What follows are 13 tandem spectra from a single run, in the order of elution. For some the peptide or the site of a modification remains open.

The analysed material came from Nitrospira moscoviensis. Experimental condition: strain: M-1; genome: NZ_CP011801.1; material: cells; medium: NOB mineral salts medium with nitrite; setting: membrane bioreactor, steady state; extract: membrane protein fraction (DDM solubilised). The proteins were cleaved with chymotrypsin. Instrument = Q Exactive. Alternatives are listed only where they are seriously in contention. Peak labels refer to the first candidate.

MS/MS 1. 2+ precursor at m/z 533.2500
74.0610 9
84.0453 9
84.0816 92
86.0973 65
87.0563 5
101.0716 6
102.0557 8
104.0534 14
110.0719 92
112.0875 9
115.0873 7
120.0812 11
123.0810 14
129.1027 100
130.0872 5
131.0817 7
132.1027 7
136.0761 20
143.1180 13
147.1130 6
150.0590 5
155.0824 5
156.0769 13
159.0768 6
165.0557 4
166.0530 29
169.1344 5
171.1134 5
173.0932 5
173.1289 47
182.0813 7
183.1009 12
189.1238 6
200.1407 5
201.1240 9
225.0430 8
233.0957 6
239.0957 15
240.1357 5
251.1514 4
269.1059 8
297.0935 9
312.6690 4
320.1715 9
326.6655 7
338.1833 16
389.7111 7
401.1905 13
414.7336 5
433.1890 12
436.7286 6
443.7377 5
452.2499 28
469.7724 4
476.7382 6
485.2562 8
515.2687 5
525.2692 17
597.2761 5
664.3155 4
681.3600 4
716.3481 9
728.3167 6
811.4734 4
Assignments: immonium T (74.0610), immonium K-NH3 (84.0816), immonium L/I (86.0973), y1-CH4SO (102.0557), immonium M (104.0534), immonium H (110.0719), y1 (166.0530), a2 (173.1289), b2 (201.1240), y2-CH4SO (233.0957), y2 (297.0935), b3-H2O (320.1715), b3 (338.1833), y7-CH4SO^2 (401.1905), y7^2 (433.1890), y5 (597.2761), y6-CH4SO (664.3155), y6 (728.3167)
Putative peptide: SLHMKATMM(+15.99) [0.55]; else SLHMKATM(+15.99)M [0.20]
Positional isomers that this scan does not fully resolve.

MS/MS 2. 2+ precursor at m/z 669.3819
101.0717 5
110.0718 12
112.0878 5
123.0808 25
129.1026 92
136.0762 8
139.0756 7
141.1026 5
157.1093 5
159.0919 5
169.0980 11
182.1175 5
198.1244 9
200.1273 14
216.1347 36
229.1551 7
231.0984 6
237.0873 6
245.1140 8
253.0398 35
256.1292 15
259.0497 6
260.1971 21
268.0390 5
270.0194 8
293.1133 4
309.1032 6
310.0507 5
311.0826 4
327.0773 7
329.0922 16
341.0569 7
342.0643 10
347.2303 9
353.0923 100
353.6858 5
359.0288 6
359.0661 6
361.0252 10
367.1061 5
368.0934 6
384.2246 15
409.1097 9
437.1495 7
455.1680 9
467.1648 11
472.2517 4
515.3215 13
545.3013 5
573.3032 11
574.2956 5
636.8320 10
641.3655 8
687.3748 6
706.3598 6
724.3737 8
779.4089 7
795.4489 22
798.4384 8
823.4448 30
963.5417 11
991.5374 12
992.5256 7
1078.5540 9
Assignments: immonium H (110.0718), immonium R-NH3 (112.0878), y2 (260.1971), y3 (347.2303), b6-H2O^2 (353.6858), y5 (515.3215), b6-H2O (706.3598), b6 (724.3737), a7 (795.4489), b7 (823.4448), a9 (963.5417), b9 (991.5374), b10 (1078.5540)
Putative peptide: RHETVTVPASKL [0.85]
Precursor mass error: +2.2 ppm | Protein: Small ribosomal subunit protein uS8 (rpsH, A0A0K2G9M0) | Location: 20-31

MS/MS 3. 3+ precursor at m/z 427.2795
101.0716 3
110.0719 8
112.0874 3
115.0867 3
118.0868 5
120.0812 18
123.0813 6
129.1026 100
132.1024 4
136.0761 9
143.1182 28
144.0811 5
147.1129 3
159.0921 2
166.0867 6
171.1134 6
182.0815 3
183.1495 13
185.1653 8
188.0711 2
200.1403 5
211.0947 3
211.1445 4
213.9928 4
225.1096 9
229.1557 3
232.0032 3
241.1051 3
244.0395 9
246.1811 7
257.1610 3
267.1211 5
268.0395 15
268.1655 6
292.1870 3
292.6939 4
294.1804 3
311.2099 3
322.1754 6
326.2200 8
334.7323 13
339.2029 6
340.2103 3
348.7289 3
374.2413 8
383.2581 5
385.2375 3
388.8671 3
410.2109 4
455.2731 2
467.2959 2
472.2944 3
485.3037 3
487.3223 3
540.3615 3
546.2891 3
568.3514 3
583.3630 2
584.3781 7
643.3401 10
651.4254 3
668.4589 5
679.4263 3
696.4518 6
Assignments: immonium Q (101.0716), immonium R-NH3 (112.0874), y1 (118.0868), y2-NH3 (229.1557), y2 (246.1811), b5^2 (292.1870), y6^2 (292.6939), b6-NH3^2 (340.2103), b6^2 (348.7289), y4 (374.2413), y5 (487.3223), b5 (583.3630), y6 (584.3781), a6 (668.4589), b6-NH3 (679.4263), b6 (696.4518)
Putative peptide: KLRQGLPIGAKV [0.90]
Precursor mass error: +2.4 ppm | Protein: Large ribosomal subunit protein uL5 (rplE, A0A0K2G9J7) | Location: 114-125

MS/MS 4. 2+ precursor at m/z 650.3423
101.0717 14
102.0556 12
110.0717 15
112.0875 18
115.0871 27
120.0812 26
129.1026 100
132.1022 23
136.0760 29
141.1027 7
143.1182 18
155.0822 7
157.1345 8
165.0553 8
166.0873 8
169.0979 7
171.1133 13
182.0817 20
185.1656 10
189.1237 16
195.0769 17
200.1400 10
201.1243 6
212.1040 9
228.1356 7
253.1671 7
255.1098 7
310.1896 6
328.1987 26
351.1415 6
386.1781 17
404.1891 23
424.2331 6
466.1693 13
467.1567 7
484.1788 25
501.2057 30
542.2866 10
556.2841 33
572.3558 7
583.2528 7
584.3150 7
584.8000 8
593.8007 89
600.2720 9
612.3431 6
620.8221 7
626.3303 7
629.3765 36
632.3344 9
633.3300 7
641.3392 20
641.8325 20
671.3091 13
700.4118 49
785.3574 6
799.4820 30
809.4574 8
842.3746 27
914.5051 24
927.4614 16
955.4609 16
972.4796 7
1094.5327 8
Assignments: immonium R-NH3 (112.0875), y1 (132.1022), y2-H2O (171.1133), y2 (189.1237), internal VAG (228.1356), y3-NH3 (328.1987), b3 (386.1781), b4-NH3 (484.1788), b4 (501.2057), b11^2 (556.2841), y6 (572.3558), b5-NH3 (583.2528), y12-NH3^2 (584.3150), b12^2 (584.8000), b5 (600.2720), y7-NH3 (612.3431), y7 (629.3765), precursor-H2O^2 (641.3392), precursor-NH3^2 (641.8325), b6 (671.3091), y8 (700.4118), b8 (785.3574), y9 (799.4820), b9 (842.3746), y10 (914.5051), a10 (927.4614), b10 (955.4609), b11-NH3 (1094.5327)
Putative peptide: (+27.99)-SNRDVAGGGLRGL [0.85]
Precursor mass error: +0.7 ppm | Protein: Peptidoglycan-associated protein (pal, A0A0K2GHI3) | Location: 80-92

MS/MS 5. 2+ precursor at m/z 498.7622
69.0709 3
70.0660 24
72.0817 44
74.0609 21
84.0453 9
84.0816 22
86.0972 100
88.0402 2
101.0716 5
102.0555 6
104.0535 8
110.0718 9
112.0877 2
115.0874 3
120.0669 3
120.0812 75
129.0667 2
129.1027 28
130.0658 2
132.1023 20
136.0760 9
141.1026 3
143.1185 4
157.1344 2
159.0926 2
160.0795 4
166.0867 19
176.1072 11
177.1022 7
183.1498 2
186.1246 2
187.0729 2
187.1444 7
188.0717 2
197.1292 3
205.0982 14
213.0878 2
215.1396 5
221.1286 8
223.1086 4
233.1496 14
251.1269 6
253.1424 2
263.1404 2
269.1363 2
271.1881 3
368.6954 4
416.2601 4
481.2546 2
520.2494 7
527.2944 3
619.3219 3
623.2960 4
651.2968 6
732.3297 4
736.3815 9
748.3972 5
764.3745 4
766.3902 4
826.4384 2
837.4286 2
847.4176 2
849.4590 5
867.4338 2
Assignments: immonium T (74.0609), immonium L/I (86.0972), immonium D (88.0402), immonium M (104.0535), immonium R-NH3 (112.0877), immonium F (120.0812), y1 (132.1023), y2-H2O (215.1396), a2 (221.1286), y2 (233.1496), b4 (520.2494), a5 (623.2960), b5 (651.2968), a6 (736.3815), y6 (748.3972), b6 (764.3745), b7-H2O (847.4176), y7 (849.4590)
Putative peptide: FTDRMITL [0.95]
Precursor mass error: -1.2 ppm | Protein: Large ribosomal subunit protein bL17 (rplQ, A0A0K2GAN0) | Location: 47-54

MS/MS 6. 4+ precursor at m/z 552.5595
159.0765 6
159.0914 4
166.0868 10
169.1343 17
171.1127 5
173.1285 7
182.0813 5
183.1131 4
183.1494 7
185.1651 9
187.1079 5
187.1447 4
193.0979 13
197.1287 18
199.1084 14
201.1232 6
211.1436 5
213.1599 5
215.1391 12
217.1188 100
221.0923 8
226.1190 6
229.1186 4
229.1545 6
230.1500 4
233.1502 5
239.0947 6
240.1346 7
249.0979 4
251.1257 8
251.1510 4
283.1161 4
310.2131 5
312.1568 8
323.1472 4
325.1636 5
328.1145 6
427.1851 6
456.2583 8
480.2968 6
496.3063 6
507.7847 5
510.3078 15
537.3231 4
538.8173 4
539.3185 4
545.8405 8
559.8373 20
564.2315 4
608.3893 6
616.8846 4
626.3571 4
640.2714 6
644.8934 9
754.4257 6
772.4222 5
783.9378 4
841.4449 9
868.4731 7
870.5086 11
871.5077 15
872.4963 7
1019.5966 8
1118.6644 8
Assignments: y2-H2O (199.1084), y2 (217.1188), b2 (230.1500), internal PVL (310.2131), internal DPV (312.1568), internal DDP (328.1145), internal DDPV (427.1851), b4 (480.2968), b10^2 (510.3078), b11^2 (559.8373), b5 (608.3893), b13^2 (644.8934), b15^2 (783.9378), b16^2 (841.4449), b10 (1019.5966), b11 (1118.6644)
Putative peptide: KTHLKGPTGVVIGYDDPVLPT [0.90]
Precursor mass error: +4.1 ppm | Protein: Multifunctional fusion protein (rplJL, A0A0K2G9H7) | Location: 71-91

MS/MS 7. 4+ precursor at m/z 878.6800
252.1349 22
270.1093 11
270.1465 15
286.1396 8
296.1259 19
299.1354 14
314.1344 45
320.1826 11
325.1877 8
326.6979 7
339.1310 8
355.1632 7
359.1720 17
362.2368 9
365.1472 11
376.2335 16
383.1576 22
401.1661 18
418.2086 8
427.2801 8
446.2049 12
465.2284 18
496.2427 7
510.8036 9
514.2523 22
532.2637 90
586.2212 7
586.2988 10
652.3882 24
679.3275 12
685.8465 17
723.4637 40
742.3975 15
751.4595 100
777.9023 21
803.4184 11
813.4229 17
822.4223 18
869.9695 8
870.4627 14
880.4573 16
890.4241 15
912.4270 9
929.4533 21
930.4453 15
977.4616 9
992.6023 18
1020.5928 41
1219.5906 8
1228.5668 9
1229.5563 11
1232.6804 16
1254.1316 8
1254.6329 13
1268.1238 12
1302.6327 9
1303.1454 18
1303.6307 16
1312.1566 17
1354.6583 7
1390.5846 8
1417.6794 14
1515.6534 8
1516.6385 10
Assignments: internal PTA-H2O (252.1349), internal PDG (270.1093), internal PTA (270.1465), internal PDT-H2O (296.1259), internal SPN (299.1354), internal PDT (314.1344), y3 (320.1826), internal PGAV (325.1877), b7^2 (326.6979), internal PNF (359.1720), b8^2 (376.2335), internal PDTS (401.1661), b4 (427.2801), internal SPNF (446.2049), b11^2 (510.8036), y5-H2O (514.2523), y5 (532.2637), b7 (652.3882), y6 (679.3275), a8 (723.4637), b8 (751.4595), b17^2 (803.4184), y8 (890.4241), y9 (977.4616), a11 (992.6023), b11 (1020.5928), b13 (1232.6804), b27^2 (1268.1238), b28-H2O^2 (1302.6327), b28-NH3^2 (1303.1454)
Putative peptide: KRAAPGAVPTAPDGMNASGSEGREAGVSPNFPDTSL [0.90]
Precursor mass error: +3.2 ppm | Protein: Peptidoglycan-associated protein (pal, A0A0K2GHI3) | Location: 44-79

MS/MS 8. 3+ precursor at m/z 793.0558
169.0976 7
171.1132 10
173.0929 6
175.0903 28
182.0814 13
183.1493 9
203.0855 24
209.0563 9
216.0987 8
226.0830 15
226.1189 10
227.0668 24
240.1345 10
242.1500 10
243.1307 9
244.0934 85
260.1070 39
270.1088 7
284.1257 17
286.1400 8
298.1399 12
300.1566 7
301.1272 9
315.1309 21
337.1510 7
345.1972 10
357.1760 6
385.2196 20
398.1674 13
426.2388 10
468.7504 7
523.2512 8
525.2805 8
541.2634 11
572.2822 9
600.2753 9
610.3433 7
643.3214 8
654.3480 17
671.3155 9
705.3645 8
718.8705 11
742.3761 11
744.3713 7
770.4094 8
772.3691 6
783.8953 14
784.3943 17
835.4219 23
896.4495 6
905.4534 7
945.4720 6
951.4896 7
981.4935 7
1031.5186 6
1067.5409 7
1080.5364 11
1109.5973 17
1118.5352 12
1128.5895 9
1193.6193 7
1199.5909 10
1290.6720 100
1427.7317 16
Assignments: y1 (182.0814), a2 (216.0987), b2-H2O (226.0830), b2-NH3 (227.0668), internal AGL (242.1500), b2 (244.0934), internal GLE (300.1566), b3 (315.1309), b4-H2O (398.1674), y12-H2O^2 (705.3645), y16^2 (945.4720), y8 (951.4896), y18^2 (1031.5186), y9 (1080.5364), y10 (1193.6193), y11 (1290.6720), y12 (1427.7317)
Putative peptide: DQATAGLEYHPIETARVNLDY via the M+1 peak [0.90]
Protein: Putative Vitamin B12 transporter BtuB (NITMOv2_1830, A0A0K2GBC1) | Location: 583-603

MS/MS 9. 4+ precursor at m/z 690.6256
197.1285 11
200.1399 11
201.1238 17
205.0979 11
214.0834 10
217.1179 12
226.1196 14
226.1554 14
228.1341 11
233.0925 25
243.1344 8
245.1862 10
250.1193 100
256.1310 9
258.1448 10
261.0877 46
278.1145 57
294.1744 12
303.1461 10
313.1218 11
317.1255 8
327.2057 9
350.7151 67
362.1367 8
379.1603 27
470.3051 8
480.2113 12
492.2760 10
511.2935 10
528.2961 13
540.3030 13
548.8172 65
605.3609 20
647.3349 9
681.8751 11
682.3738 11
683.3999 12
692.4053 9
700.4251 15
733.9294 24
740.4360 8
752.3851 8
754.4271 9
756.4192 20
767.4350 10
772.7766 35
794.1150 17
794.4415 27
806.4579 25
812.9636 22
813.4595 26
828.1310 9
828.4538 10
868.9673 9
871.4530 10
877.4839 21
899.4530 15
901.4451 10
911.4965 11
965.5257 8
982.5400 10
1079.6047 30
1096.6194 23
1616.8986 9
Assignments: internal LE (243.1344), a2 (250.1193), internal SGI (258.1448), b2-NH3 (261.0877), b2 (278.1145), y6^2 (350.7151), b3-NH3 (362.1367), b3 (379.1603), y10-NH3^2 (540.3030), y10^2 (548.8172), y11^2 (605.3609), y6-NH3 (683.3999), y6 (700.4251), y14^2 (733.9294), y22^3 (794.1150), y16^2 (812.9636), y16^2+i (813.4595), y17-NH3^2 (868.9673), b16-H2O^2 (871.4530), y17^2 (877.4839), y9-NH3 (982.5400), y10-NH3 (1079.6047), y10 (1096.6194)
Putative peptide: NYTPM(+15.99)RLLEGTSGIIPAIDQAGRRL via the M+1 peak [0.90]
Protein: Transporter (NITMOv2_1616, A0A0K2GAS0) | Location: 57-81

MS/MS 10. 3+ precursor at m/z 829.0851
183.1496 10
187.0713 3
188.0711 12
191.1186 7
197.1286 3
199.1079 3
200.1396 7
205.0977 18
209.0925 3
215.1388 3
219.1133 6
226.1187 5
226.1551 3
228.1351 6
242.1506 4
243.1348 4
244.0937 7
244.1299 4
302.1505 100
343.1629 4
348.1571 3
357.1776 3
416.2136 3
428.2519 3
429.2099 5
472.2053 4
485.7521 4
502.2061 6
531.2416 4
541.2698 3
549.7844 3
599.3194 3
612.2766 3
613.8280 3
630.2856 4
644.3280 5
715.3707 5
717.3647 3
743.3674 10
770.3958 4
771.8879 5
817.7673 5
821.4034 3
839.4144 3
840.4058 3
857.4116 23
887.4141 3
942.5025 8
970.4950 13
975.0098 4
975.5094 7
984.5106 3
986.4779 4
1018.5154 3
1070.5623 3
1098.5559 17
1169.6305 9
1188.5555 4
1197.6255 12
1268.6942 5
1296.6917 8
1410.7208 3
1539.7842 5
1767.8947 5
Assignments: internal KA (200.1396), y1 (205.0977), internal EL-CO (215.1388), internal NI (228.1351), internal IQ (242.1506), internal EL (243.1348), internal NE (244.0937), internal DK (244.1299), y2 (302.1505), internal VNE (343.1629), internal NEL (357.1776), internal KASE (416.2136), internal LDKA (428.2519), b7^2 (429.2099), internal NELD (472.2053), b8^2 (485.7521), b9-NH3^2 (541.2698), b9^2 (549.7844), b10^2 (599.3194), b5-H2O (612.2766), b5 (630.2856), a6 (715.3707), y6 (717.3647), b6 (743.3674), b13^2 (770.3958), b7 (857.4116), a8 (942.5025), b8 (970.4950), b17-H2O^2 (975.0098), b17-NH3^2 (975.5094), b18-H2O^2 (1018.5154), a9 (1070.5623), b9 (1098.5559), a10 (1169.6305), y10 (1188.5555), b10 (1197.6255), a11 (1268.6942), b11 (1296.6917), b13 (1539.7842), b15 (1767.8947)
Putative peptide: EERTNINIQVVNELDKASEPW via the M+1 peak [0.99]
Protein: Stomatin-like protein 2 (Stoml, A0A0K2GK56) | Location: 133-153

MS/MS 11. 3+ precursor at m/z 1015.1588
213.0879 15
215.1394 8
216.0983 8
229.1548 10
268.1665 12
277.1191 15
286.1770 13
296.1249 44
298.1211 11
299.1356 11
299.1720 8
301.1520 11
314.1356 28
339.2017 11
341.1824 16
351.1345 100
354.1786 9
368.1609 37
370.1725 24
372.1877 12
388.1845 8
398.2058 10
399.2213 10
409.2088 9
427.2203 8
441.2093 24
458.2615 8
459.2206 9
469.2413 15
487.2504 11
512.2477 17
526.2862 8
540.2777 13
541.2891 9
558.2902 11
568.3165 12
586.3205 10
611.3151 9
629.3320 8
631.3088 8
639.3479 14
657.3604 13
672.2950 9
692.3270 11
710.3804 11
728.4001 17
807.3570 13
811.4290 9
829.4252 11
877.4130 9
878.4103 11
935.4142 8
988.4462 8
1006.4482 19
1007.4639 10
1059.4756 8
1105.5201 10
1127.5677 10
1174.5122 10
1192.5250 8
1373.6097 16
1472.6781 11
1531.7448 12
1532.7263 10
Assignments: b3-H2O (268.1665), b3 (286.1770), internal PDT-H2O (296.1249), internal VAQ (299.1720), internal ATGA (301.1520), internal PDT (314.1356), b4-H2O (339.2017), y2 (368.1609), internal QDK (372.1877), internal PDTI (427.2203), b5 (458.2615), internal PDTIV (526.2862), b7-H2O (568.3165), b7 (586.3205), b8-H2O (639.3479), b8 (657.3604), b9-H2O (710.3804), b9 (728.4001), b10-H2O (811.4290), y8 (1059.4756), b13-H2O (1127.5677), y9 (1174.5122), y11 (1373.6097), y12 (1472.6781)
Putative peptide: VVSATGAAATTTNPDTIVAQDKTGEFEWY [0.90]
Precursor mass error: +2.9 ppm | Protein: Plastocyanin-like domain-containing protein (NITMOv2_3660, A0A0K2GHG0) | Location: 240-268

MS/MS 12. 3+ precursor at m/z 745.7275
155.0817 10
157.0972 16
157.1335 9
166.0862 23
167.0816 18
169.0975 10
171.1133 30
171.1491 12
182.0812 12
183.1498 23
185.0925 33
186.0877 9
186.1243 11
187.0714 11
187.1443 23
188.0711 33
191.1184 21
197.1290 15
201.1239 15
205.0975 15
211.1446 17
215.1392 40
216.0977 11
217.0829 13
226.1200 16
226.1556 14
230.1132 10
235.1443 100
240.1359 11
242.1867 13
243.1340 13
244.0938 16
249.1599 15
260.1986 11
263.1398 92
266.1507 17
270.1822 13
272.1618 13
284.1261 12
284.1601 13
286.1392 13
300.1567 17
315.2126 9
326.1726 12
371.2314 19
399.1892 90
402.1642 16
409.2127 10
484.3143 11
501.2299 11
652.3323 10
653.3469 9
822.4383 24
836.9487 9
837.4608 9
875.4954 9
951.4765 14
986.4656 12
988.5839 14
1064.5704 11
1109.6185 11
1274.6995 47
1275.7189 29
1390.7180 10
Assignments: y1 (166.0862), a2 (235.1443), b2 (263.1398), internal PSV-H2O (266.1507), internal GEP (284.1261), internal PSV (284.1601), internal IGE (300.1567), internal DPL (326.1726), internal PSVD (399.1892), y3 (409.2127), y5 (652.3323), y7 (822.4383), y15^2 (836.9487), y8 (951.4765), y9 (1064.5704), y11 (1274.6995)
Putative peptide: VYIGEPSVDPLIEGLKDKDF via the M+1 peak [0.90]
Protein: HEAT repeat domain-containing protein (NITMOv2_4500, A0A0K2GJ22) | Location: 182-201

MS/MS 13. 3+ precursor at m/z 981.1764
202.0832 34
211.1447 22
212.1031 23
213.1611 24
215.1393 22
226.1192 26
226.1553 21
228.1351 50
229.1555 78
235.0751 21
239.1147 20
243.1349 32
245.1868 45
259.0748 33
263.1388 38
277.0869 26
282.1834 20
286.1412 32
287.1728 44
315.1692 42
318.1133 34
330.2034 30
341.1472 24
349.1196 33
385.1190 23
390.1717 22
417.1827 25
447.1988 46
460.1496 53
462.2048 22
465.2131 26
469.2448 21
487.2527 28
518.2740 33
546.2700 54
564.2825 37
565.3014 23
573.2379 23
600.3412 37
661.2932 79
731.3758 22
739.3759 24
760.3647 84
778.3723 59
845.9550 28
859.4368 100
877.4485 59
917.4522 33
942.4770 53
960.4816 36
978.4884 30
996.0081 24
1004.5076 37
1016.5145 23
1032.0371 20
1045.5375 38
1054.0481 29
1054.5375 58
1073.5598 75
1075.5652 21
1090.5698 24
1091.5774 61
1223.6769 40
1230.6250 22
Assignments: internal SGG (202.0832), internal VI (213.1611), internal TL (215.1393), internal GGL (228.1351), internal M(+15.99)S (235.0751), internal TH (239.1147), internal IE (243.1349), y2 (245.1868), internal EM(+15.99)-H2O (259.0748), internal EM(+15.99) (277.0869), internal GEV (286.1412), internal SGGL (315.1692), internal MGE (318.1133), internal M(+15.99)SGG (349.1196), internal IEM(+15.99) (390.1717), internal MGEV (417.1827), b4-H2O (447.1988), b4 (465.2131), b5-H2O (546.2700), b5 (564.2825), b6-H2O (661.2932), b14-NH3^2 (731.3758), b7-H2O (760.3647), b7 (778.3723), b16^2 (845.9550), b8-H2O (859.4368), b8 (877.4485), y18-NH3^2 (917.4522), b9-H2O (960.4816), b9 (978.4884), b19-NH3^2 (996.0081), b19^2 (1004.5076), y10-H2O (1045.5375), b20^2 (1054.0481), b10-H2O (1073.5598), b10 (1091.5774), y24-NH3^2 (1230.6250)
Putative peptide: EPTHVDVVTLKDGSVIMGEVIEM(+15.99)SGGLL [0.90]
Precursor mass error: +8.5 ppm | Protein: DUF481 domain-containing protein (NITMOv2_0200, A0A0K2G6T4) | Location: 23-50